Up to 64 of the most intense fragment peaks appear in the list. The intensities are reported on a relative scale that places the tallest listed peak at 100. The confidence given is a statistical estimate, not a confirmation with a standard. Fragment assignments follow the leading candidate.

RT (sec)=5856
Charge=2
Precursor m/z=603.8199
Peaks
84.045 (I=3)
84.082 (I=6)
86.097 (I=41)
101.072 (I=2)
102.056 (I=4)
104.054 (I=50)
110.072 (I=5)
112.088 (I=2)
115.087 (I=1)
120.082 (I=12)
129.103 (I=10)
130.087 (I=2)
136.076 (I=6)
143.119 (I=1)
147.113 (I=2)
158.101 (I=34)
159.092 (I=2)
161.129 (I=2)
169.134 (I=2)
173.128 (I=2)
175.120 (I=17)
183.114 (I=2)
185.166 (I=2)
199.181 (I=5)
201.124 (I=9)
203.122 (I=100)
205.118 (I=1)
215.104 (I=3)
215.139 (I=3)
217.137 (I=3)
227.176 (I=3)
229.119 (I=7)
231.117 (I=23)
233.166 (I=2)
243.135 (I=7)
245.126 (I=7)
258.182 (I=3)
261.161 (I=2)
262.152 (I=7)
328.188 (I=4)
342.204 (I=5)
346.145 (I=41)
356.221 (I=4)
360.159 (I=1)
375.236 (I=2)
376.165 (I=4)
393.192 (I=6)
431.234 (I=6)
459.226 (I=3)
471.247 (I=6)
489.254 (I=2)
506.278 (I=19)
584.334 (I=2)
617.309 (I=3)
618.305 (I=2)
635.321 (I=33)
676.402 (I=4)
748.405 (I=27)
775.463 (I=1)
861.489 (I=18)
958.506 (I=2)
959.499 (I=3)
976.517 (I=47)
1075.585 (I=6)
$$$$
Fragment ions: y1 175.120; y2 262.152; y3 393.192; y4 506.278; y5 635.321; y6 748.405; y7 861.489; y8 976.517; y9 1075.585; b2 231.117; b3 346.145; b4 459.226; y2-NH3 245.126; y3-NH3 376.165; y4-NH3 489.254; y5-H2O 617.309; y8-H2O 958.506; y8-NH3 959.499; a2 203.122; a4 431.234; internal-LI-CO 199.181; internal-DL-CO 201.124; internal-VD 215.104; internal-IE-CO 215.139; internal-LI 227.176; internal-DL 229.119; internal-IE 243.135; internal-VDL 328.188; internal-DLI 342.204; internal-LIE 356.221; internal-DLIE 471.247; Imm-E-H2O 84.045; Imm-L/I 86.097; Imm-E 102.056; Imm-M 104.054; Imm-R-NH3 112.088
Suggested sequence: MVDLIELMSR (confident)
Chemical formula: C51H91N13O16S2 | Mass error: +8.6 ppm | Cleavages seen: 9 of 9 | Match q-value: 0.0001

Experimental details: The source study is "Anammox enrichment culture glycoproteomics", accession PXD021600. Species listed for the study: Candidatus Kuenenia stuttgartensis and Candidatus Brocadia sapporoensis. Recorded for this sample: material: enrichment culture biomass. The protein sample was treated with trypsin for digestion. These are HCD spectra acquired on Q Exactive.